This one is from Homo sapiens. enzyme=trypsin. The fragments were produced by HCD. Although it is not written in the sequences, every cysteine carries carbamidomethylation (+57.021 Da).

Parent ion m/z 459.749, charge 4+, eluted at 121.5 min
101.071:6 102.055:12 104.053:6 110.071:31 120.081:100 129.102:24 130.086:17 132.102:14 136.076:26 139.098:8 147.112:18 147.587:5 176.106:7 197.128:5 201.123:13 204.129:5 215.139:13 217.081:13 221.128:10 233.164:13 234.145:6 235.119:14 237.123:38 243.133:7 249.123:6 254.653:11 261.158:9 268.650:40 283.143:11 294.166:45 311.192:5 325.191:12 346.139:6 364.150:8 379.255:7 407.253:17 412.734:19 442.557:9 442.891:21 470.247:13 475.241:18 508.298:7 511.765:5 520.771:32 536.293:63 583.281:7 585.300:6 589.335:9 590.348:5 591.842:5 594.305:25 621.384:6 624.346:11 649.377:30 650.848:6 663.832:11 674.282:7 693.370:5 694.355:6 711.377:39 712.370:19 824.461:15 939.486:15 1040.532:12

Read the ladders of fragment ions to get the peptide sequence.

Taking the precursor at m/z 459.749 with its charge of 4+, we get a neutral mass of 1834.967 Da.

y series read C-terminus first; origin at water plus a proton (19.018):
y1 147.112: +128.094 = K
y2 234.145: +87.033 = S
y? 624.346: +390.201 = a gap, left open
y? 711.377: +87.031 = S
y? 824.461: +113.084 = L/I
y? 939.486: +115.025 = D
y? 1040.532: +101.046 = T
The last y ion falls 795.44 short of MH+, which corresponds to a gap, left open

From a start of one proton (1.007), the b ions read from the N-terminal end:
b2 294.166: +293.159 = tentatively H + R, order unknown
b3 407.253: +113.087 = L/I
b4 536.293: +129.040 = E
b5 649.377: +113.084 = L/I

The complement of y 1040.532 lies 147.07 from b 649.377: F

Together the steps give [gap 293.159]LELFTDLS[gap 390.201]SK, with each open stretch written as its mass. L stands for leucine or isoleucine, which have the same mass.

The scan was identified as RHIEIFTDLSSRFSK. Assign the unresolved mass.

293.159 = RH (calculated 293.160)
390.201 = SRF (calculated 390.202)
Total: 1834.969 Da calculated, 1834.967 Da from the precursor.

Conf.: 99%
Annotation: 102.055 = imm E; 110.071 = imm H; 120.081 = imm F; 129.102 = y1-18; 130.086 = y1-17; 147.112 = y1; 147.587 = b2(2+); 201.123 = LS internal; 204.129 = b3(2+); 215.139 = IE-28 internal; 217.081 = TD internal; 221.128 = FT-28 internal; 233.164 = IF-28 internal; 234.145 = y2; 243.133 = IE internal; 249.123 = FT internal; 261.158 = IF internal; 268.650 = b4(2+); 294.166 = b2; 325.191 = b5(2+); 346.139 = FTD-18 internal; 364.150 = FTD internal; 379.255 = a3; 407.253 = b3; 412.734 = y7(2+); 470.247 = y8(2+); 508.298 = a4; 511.765 = y9-18(2+); 520.771 = y9(2+); 536.293 = b4; 585.300 = y10-18(2+); 594.305 = y10(2+); 621.384 = a5; 624.346 = y5; 649.377 = b5; 650.848 = y11(2+); 693.370 = y6-18; 694.355 = y6-17; 711.377 = y6; 824.461 = y7; 939.486 = y8; 1040.532 = y9